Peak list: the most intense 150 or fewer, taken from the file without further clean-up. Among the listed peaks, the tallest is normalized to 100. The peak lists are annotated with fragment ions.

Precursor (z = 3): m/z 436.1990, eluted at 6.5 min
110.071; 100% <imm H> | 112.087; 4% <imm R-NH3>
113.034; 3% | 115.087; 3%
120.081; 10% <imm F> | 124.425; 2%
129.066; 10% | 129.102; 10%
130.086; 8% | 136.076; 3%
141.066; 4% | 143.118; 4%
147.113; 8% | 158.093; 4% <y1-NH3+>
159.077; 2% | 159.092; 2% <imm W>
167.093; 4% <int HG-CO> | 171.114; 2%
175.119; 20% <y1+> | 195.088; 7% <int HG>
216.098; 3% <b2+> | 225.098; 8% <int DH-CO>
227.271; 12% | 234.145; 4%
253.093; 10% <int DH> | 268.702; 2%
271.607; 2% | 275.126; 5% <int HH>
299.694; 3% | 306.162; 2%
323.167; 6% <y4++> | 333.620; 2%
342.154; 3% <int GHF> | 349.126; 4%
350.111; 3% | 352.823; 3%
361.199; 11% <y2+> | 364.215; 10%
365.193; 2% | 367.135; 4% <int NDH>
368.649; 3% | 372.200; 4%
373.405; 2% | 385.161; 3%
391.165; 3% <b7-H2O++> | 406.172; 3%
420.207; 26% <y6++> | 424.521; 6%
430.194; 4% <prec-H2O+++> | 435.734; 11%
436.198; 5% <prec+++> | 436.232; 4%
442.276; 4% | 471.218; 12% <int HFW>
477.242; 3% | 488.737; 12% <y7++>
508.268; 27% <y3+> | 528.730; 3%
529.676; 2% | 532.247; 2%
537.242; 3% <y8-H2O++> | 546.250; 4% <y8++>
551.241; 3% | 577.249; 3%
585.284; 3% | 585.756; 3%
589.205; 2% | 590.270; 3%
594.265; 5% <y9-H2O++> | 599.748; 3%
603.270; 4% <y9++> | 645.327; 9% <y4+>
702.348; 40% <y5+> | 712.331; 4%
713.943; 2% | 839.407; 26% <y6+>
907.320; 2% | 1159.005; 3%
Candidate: TNDHHGHFWR
Est. probability: 0.99
Calculated monoisotopic mass: 1305.5752 Da
Mass error: +0.0 ppm
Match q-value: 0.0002
Peptide ends: one end was not made by the enzyme

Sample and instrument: Proteins were digested with trypsin. The experiment used HCD for fragmentation.